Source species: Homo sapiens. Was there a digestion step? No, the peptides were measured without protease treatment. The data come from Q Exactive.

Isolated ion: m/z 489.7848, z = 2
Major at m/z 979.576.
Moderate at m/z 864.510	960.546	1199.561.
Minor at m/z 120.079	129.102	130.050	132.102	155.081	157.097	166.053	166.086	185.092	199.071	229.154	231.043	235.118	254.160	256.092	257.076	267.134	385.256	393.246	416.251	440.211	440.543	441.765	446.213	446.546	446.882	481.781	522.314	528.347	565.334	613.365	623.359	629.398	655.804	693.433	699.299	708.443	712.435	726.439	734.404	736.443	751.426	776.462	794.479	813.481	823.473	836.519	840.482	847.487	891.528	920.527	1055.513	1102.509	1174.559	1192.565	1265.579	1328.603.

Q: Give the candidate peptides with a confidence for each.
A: SPTKKAVTF 0.99

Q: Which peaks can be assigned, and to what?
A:
120.079  imm F
157.097  a2
166.086  y1
185.092  b2
267.134  y2
565.334  y5
613.365  b6
693.433  y6
712.435  b7
776.462  y7-18
794.479  y7
813.481  b8
891.528  y8